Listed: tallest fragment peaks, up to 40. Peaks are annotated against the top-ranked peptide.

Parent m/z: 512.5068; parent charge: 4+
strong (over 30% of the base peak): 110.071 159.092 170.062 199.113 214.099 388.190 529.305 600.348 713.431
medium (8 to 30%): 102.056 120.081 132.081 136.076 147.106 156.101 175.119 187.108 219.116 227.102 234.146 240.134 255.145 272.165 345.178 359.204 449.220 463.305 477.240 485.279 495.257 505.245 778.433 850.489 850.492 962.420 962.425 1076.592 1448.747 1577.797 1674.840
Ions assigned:
* 175.119 = y1 +R
* 359.204 = y3 +SP
* 529.305 = y5 +GI
* 600.348 = y6 +A
* 713.431 = y7 +L
* 850.489 = y8 +H
* 1076.592 = y10 +PE
* 1448.747 = y13 +DEK
* 1577.797 = y14 +E
* 1674.840 = y15 +P
* 255.145 = y2-NH3
* 227.102 = PE internal
* 102.056 = Imm-E
* 110.071 = Imm-H
* 159.092 = Imm-W
Peptide matches:
  WWPEDEKPEHLAGISPR (0.99)
Calculated mass: 2045.9959 Da
Mass error: +1.1 ppm
Intensity explained: 44%
Backbone bonds with an ion: 10 of 16
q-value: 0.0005
Precursor neutral mass: 2045.998 Da
Residues the ladder does not order: D5-K7, P8-E9, G13-I14, S15-P16

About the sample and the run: The proteins underwent trypsin digestion.